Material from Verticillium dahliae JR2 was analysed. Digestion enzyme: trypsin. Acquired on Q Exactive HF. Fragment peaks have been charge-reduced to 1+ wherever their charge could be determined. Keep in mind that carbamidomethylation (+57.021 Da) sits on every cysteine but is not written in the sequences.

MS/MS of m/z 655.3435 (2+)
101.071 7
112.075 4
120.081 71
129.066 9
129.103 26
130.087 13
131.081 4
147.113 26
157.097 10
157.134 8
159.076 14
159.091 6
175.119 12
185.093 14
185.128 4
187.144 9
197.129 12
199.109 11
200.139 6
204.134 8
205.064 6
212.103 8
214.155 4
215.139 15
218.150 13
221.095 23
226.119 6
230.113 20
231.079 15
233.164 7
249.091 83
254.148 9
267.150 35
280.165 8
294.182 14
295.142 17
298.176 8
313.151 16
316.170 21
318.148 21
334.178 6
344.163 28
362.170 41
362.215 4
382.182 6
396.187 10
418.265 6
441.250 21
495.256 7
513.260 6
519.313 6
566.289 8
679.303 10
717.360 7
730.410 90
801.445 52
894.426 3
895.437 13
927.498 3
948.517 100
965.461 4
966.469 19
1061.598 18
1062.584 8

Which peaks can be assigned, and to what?
120.081 is immonium F, 129.103 is y1-H2O, 130.087 is y1-NH3, 147.113 is y1, 185.093 is b2-CH4SO, 187.144 is internal TI-CO, 197.129 is internal TI-H2O, 200.139 is y2-H2O, 212.103 is internal PN, 215.139 is internal TI, 218.150 is y2, 221.095 is a2, 231.079 is b2-H2O, 249.091 is b2, 295.142 is internal PNT-H2O, 298.176 is b3-CH4SO, 313.151 is internal PNT, 334.178 is a3, 344.163 is b3-H2O, 418.265 is y4, 519.313 is y5, 730.410 is y7, 801.445 is y8, 948.517 is y9, 1061.598 is y10

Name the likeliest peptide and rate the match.
1. M(+15.99)TIFAPNTTVAK, 99%